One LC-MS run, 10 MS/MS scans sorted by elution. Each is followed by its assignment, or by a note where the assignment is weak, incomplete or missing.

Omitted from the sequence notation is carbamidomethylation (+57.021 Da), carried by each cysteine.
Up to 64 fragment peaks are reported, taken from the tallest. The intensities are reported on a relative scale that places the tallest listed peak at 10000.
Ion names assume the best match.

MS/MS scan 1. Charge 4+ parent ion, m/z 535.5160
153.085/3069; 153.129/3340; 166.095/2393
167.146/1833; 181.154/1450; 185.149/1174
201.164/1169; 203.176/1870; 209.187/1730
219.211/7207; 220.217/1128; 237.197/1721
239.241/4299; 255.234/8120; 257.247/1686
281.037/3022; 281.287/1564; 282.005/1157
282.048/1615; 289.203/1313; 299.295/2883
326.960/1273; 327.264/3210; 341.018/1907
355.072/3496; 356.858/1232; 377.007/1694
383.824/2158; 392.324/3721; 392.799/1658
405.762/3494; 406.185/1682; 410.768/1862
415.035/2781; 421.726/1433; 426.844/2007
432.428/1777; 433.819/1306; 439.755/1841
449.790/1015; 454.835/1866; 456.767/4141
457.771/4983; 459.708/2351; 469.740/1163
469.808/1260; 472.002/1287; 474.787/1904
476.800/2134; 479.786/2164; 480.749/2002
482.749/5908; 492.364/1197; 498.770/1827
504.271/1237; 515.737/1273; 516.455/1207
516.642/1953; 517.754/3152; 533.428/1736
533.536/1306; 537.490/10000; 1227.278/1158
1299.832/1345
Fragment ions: -
First choice: unknown

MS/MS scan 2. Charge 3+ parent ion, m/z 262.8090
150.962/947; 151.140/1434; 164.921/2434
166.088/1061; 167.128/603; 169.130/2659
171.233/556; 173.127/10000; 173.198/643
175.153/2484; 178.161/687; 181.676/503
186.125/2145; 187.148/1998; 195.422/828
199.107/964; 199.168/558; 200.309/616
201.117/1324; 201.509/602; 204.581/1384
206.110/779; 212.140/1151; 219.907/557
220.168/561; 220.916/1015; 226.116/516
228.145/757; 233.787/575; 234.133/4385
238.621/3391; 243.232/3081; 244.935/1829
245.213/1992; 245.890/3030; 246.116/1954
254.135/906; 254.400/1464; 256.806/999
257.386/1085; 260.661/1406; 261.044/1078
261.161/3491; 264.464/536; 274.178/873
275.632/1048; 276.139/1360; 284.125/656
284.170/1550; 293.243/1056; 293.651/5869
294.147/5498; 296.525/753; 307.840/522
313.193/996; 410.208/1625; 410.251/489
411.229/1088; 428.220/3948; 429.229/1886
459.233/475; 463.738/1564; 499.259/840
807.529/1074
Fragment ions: a2 = 173.127, parent-H2O+++ = 256.806, y2 = 284.170, y6++ = 293.651, y4-H2O = 410.208, y4 = 428.220, y5 = 499.259
First choice: SISASGHK (60%)

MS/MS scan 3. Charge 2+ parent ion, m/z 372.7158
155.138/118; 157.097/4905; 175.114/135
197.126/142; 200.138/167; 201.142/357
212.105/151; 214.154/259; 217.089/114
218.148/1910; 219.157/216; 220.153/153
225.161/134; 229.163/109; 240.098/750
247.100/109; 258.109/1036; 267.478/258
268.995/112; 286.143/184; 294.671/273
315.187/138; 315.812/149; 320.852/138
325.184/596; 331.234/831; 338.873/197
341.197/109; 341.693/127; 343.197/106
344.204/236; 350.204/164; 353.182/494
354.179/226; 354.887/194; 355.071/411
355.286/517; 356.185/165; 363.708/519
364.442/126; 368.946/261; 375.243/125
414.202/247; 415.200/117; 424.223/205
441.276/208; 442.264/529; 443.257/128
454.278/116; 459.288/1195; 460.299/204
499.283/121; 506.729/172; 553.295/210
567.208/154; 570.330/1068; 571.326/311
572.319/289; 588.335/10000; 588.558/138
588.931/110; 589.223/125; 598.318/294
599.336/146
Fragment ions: b2 = 157.097, y2-H2O = 200.138, y2 = 218.148, int. EQ-H2O = 240.098, int. EQ = 258.109, b3 = 286.143, y5++ = 294.671, y3 = 331.234, y6++ = 344.204, parent-H2O++ = 363.708, b4 = 414.202, y4-NH3 = 442.264, y4 = 459.288, y5-H2O = 570.330, y5 = 588.335, b6 = 598.318
First choice: GVEQIAK (90%)
Formula: C32H57N9O11
Calculated monoisotopic mass: 743.4178 Da

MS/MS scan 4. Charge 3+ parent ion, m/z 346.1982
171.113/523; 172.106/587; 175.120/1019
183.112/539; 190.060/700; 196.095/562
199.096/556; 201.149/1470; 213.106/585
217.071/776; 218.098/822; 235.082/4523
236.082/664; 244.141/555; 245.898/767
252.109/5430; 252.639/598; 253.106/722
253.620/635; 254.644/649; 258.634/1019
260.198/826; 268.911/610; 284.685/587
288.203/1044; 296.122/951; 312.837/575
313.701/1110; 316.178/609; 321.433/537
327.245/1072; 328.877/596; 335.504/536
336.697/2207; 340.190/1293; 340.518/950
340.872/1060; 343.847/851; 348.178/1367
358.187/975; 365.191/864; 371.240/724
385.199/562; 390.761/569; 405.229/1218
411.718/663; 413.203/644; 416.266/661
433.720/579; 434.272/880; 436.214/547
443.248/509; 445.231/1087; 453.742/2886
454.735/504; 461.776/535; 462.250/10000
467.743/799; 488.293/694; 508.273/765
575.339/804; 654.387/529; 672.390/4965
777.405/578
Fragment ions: y2 = 260.198, y6++ = 336.697, parent-H2O+++ = 340.190, parent-NH3+++ = 340.518, b3 = 365.191, y7++ = 405.229, int. PSEV = 413.203, y8-NH3++ = 453.742, b4 = 462.250, y5 = 575.339, y6-H2O = 654.387, y6 = 672.390
First choice: INHPSEVLK (35%)

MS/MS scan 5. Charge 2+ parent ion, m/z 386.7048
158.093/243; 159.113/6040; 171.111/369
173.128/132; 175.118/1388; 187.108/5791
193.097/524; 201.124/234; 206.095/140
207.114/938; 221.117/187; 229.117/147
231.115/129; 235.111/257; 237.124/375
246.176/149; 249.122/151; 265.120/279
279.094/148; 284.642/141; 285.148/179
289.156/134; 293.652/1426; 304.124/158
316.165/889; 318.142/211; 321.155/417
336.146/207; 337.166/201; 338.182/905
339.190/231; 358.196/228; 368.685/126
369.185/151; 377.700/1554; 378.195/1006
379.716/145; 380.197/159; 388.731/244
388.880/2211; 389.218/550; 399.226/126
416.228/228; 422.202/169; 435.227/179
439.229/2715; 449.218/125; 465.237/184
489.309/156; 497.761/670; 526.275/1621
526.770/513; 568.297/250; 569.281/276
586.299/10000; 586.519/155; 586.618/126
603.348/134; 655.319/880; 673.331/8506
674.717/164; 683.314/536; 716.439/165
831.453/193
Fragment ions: -
First choice: unassigned

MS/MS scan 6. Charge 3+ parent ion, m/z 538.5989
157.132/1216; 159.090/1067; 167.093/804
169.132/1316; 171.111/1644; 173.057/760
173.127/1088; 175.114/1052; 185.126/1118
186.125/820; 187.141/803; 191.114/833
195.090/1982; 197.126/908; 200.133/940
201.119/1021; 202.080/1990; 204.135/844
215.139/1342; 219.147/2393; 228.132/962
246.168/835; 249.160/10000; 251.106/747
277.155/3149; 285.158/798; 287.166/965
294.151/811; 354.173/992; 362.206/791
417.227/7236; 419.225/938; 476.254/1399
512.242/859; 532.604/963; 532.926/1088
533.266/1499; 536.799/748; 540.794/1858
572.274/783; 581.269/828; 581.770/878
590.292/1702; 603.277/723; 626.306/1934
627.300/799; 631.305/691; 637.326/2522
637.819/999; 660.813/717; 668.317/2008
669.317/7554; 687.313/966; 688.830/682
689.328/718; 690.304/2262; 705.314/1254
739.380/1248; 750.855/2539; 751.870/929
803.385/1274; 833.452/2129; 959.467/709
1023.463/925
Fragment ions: a2 = 249.160, b2 = 277.155, int. GGLG = 285.158, y9++ = 512.242, parent-NH3+++ = 532.926, y5 = 603.277, y6-CH4SO = 626.306, y13-CH4SO++ = 637.326, b13-H2O++ = 637.819, y13-NH3++ = 660.813, y13++ = 669.317, y6 = 690.304, y14++ = 750.855, y7 = 803.385, y9-CH4SO = 959.467, y9 = 1023.463
First choice: IYSGGLGYLSGSHM(+15.99)R (90%)
Formula: C70H108N20O22S
Calculated monoisotopic mass: 1612.7668 Da

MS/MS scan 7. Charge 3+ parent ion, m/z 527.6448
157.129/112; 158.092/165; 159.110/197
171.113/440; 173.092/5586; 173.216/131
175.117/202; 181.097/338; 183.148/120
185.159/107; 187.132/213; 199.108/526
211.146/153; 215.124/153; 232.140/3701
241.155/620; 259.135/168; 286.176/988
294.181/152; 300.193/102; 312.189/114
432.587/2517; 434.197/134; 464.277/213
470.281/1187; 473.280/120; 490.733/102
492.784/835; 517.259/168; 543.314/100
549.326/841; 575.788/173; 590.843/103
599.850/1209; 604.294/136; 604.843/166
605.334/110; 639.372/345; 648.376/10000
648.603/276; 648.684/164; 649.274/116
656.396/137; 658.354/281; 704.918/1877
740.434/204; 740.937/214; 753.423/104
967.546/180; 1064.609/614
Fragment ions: y1-NH3 = 158.092, int. IG = 171.113, b2 = 173.092, y1 = 175.117, int. PT-H2O = 181.097, int. LP-CO = 183.148, int. PT = 199.108, int. LP = 211.146, y2 = 232.140, b3 = 286.176, int. LPT-H2O = 294.181, int. LPT = 312.189, y12+++ = 432.587, y8++ = 464.277, y13+++ = 470.281, y9++ = 492.784, y10++ = 549.326, y11-H2O++ = 590.843, y11++ = 599.850, y12-H2O++ = 639.372, y12++ = 648.376, y6 = 658.354, y13++ = 704.918, y14++ = 740.434, y14++ 13C = 740.937
First choice: TALPTIGIRPTIDGR (99%)
Formula: C69H121N21O21
Calculated monoisotopic mass: 1579.9046 Da

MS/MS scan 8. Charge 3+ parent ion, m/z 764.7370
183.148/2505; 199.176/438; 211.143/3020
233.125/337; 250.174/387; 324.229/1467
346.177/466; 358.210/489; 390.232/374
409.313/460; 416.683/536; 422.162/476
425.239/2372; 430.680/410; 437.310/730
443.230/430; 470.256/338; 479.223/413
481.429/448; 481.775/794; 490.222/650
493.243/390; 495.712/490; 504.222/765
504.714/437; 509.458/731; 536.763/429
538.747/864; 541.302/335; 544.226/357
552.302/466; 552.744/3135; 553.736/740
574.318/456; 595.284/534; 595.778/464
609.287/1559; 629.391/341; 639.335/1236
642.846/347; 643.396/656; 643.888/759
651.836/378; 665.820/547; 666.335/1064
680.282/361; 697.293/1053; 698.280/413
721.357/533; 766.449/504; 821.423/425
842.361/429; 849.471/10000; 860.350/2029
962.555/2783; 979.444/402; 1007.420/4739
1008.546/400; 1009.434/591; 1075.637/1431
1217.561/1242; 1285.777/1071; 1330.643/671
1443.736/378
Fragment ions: int. PL-CO = 183.148, int. PL = 211.143, int. PLL = 324.229, int. FPL = 358.210, b8-NH3++ = 422.162, y7++ = 425.239, b8++ = 430.680, int. PLLI = 437.310, y8++ = 481.775, b9++ = 504.222, b10-NH3++ = 544.226, y4 = 552.302, b10++ = 552.744, b11++ = 609.287, y5 = 639.335, y11++ = 643.396, b12++ = 665.820, b7 = 697.293, y7 = 849.471, b8 = 860.350, y8 = 962.555, b9 = 1007.420, y9 = 1075.637, b11 = 1217.561, y11 = 1285.777, b12 = 1330.643, b13 = 1443.736
First choice: DTGHTNAYFPLLIPISYLEK (90%)
Formula: C108H162N24O31
Calculated monoisotopic mass: 2291.1838 Da

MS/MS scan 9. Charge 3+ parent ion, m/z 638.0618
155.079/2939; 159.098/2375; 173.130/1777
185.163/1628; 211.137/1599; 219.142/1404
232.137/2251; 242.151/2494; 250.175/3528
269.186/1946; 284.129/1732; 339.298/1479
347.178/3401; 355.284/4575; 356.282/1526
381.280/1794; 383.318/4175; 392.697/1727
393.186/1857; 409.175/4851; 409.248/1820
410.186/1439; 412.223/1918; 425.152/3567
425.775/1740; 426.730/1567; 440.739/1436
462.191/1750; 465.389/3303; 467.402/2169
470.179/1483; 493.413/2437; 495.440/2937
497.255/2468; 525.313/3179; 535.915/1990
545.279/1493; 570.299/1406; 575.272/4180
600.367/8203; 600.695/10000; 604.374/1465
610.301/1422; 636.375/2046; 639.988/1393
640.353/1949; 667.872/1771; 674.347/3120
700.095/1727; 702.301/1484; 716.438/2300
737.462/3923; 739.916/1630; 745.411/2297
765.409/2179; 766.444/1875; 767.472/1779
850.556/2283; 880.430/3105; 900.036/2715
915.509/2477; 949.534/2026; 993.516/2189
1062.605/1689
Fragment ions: y7++ = 425.775, y4 = 525.313, y6 = 737.462, b8 = 765.409, y14++ = 766.444, y7 = 850.556, y17++ = 900.036, b10 = 949.534, b11 = 1062.605
First choice: IPGITPADIALLLVHLQK (30%)

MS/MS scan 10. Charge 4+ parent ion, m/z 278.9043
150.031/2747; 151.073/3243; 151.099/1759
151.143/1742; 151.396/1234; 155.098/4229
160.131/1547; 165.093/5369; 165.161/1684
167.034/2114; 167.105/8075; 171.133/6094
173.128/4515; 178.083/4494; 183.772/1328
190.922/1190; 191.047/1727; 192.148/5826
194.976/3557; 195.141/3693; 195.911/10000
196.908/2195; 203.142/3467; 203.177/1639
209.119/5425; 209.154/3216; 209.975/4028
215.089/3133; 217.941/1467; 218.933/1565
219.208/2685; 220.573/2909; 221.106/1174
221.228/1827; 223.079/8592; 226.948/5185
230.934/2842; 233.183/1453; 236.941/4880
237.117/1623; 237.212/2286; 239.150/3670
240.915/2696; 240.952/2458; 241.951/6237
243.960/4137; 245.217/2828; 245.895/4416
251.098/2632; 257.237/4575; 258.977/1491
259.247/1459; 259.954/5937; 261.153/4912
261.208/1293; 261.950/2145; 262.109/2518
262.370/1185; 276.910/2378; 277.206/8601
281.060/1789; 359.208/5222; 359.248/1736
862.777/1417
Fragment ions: -
First choice: unidentified

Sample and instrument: Sample species: Akkermansia muciniphila ATCC BAA-835. The study builds a proteomic database of the mucin-degrading gut bacterium Akkermansia muciniphila ATCC BAA-835 grown in different nutrient conditions, from defined to complex media. Whole-cell proteomes were compared across growth media to describe energy metabolism, fermentation and mucin-degrading enzymes. Sample details: strain: ATCC BAA-835; material: whole cells. Digestion of the proteins employed trypsin.